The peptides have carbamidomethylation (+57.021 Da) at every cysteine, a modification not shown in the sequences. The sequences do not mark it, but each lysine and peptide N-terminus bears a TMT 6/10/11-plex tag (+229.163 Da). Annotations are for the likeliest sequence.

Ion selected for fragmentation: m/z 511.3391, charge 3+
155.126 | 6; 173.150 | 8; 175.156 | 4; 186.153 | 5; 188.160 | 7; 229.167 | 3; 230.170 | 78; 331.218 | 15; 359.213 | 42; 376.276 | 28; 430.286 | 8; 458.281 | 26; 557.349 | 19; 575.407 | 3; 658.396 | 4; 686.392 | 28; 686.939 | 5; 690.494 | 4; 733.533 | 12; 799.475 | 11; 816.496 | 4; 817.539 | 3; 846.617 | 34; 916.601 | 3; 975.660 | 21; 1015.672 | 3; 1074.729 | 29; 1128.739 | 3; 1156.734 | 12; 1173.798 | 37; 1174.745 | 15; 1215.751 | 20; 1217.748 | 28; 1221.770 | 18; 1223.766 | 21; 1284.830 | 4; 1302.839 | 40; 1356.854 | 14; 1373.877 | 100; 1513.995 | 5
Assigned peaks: y1 +K at 376.28 | y2 +K at 733.53 | y3 +L at 846.62 | y4 +E at 975.66 | y5 +V at 1074.73 | y6 +V at 1173.80 | b1 +E at 359.21 | b2 +V at 458.28 | b3 +V at 557.35 | b4 +E at 686.39 | b5 +L at 799.48 | b6 +K at 1156.73 | a1 at 331.22 | a2 at 430.29 | a4 at 658.40 | a6 at 1128.74 | whole tag at 230.17
Proposed sequence: EVVELKK - 0.99
Modified residues: only the fixed ones; Molecular formula: C62[13C]12H129N12[15N]3O18; Theoretical neutral mass: 1530.9954 Da; Precursor mass error: +0.1 ppm; Bonds covered: 6 of 6; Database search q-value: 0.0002; Precursor neutral mass: 1530.995 Da; Stretches of unproven order: none

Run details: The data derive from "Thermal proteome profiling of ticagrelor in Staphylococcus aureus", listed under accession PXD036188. Sample source (organism): Staphylococcus aureus. Two-dimensional thermal proteome profiling (temperature and ticagrelor concentration) was used to find proteins whose stability or abundance changes when Staphylococcus aureus lysate or live cells are exposed to the antiplatelet drug ticagrelor. This was part of a study of drug combinations in Gram-positive bacteria, where ticagrelor synergised with cationic antibiotics. Conditions of this sample: tmt mix: ticagrelor doses and temperatures (2D thermal proteome profiling). The peptides come from proteins digested with trypsin. Spectra were acquired on Q Exactive.